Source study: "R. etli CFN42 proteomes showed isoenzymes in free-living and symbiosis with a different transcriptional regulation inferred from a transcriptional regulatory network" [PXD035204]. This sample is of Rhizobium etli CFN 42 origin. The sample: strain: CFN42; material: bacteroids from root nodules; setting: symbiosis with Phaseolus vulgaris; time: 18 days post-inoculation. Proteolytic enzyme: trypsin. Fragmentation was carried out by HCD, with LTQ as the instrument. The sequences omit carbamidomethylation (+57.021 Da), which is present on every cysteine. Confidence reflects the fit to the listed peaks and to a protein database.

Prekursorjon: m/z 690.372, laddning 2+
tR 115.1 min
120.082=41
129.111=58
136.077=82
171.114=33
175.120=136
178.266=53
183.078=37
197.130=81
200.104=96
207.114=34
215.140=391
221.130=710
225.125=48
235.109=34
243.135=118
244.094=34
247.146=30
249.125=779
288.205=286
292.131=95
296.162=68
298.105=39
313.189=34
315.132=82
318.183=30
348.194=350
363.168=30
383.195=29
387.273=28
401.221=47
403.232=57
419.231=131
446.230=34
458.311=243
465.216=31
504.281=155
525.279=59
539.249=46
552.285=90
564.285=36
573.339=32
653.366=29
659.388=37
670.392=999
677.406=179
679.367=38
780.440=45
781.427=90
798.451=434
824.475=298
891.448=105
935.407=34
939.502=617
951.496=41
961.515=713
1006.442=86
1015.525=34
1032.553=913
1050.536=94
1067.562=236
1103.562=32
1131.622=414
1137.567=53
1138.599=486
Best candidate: TFVAYQPDAVIR, secure
Modified residues: none
Elemental formula: C64H98N16O18
Monoisotopic mass: 1378.7245 Da
Intensity explained: 64%
Protein match: Dipeptide ABC transporter, substrate-binding protein (dppAch1, Q2KC86)
Taxon: Rhizobium etli
Specificity: one end was not made by the enzyme
Stretches of unproven order: T1-F2
Labelled peaks:
| m/z | ion |
|---|---|
| 120.082 | immonium F |
| 136.077 | immonium Y |
| 171.114 | int. VA |
| 175.120 | y1 |
| 207.114 | int. AY-CO |
| 221.130 | a2 |
| 235.109 | int. AY |
| 247.146 | int. FV |
| 249.125 | b2 |
| 288.205 | y2 |
| 292.131 | int. YQ |
| 318.183 | int. FVA |
| 348.194 | b3 |
| 363.168 | int. AYQ |
| 383.195 | int. PDAV |
| 387.273 | y3 |
| 401.221 | b4-H2O |
| 419.231 | b4 |
| 458.311 | y4 |
| 564.285 | b5-H2O |
| 573.339 | y5 |
| 653.366 | y6-NH3 |
| 670.392 | y6 |
| 780.440 | y7-H2O |
| 781.427 | y7-NH3 |
| 798.451 | y7 |
| 961.515 | y8 |
| 1015.525 | y9-NH3 |
| 1032.553 | y9 |
| 1131.622 | y10 |